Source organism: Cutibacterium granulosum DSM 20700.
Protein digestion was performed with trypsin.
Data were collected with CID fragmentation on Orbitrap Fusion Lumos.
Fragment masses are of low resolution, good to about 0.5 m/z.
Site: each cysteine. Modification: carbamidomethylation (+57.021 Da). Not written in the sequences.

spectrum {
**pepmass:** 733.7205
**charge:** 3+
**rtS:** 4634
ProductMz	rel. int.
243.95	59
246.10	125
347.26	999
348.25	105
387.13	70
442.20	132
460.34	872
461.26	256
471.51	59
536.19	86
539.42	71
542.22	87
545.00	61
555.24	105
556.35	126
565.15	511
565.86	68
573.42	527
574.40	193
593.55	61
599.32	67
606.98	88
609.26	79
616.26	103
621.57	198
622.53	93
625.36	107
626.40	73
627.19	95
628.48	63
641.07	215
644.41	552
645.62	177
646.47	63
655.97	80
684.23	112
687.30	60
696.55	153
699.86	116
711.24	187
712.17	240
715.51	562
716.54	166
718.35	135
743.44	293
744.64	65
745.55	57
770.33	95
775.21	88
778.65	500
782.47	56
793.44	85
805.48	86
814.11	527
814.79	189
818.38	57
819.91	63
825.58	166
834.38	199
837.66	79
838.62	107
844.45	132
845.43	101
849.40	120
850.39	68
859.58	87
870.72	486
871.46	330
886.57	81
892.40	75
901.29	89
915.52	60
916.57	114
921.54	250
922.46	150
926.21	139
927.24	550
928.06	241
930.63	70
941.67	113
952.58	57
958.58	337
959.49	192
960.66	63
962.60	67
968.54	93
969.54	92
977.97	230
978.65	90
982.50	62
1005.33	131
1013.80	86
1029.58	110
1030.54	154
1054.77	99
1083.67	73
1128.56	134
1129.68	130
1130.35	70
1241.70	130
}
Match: TPGMTGADLANVLNEAALLTAR, 99%
Modified residues: none; Formula: C93H159N27O32S; Calculated mass: 2198.1365 Da; Error: +1.4 ppm; Share of listed intensity explained: 50%; Bonds covered: 12 of 21; Protein match: ATP-dependent zinc metalloprotease FtsH (ftsH, U1FCK7); Position in protein: 368-389; Neutral mass: 2198.140 Da; Residues whose order the peaks leave open: T1-M4, T5-A7, D8-A10, N14-E15, A21-R22
Fragment ions:
347.26 → y3
460.34 → y4
715.51 → y7
644.41 → y6
927.24 → b19^2
573.42 → y5
814.11 → b17^2
565.15 → b12^2
778.65 → b16^2
870.72 → b18^2
958.58 → y9
461.26 → y4 iso1
621.57 → b13^2
574.40 → y5 iso1
959.49 → y9 iso1
716.54 → y7 iso1
1128.56 → b12
844.45 → b9 or y8
1241.70 → b13
246.10 → y2
1029.58 → b11
616.26 → b7
968.54 → b20-18^2
387.13 → b4
915.52 → b10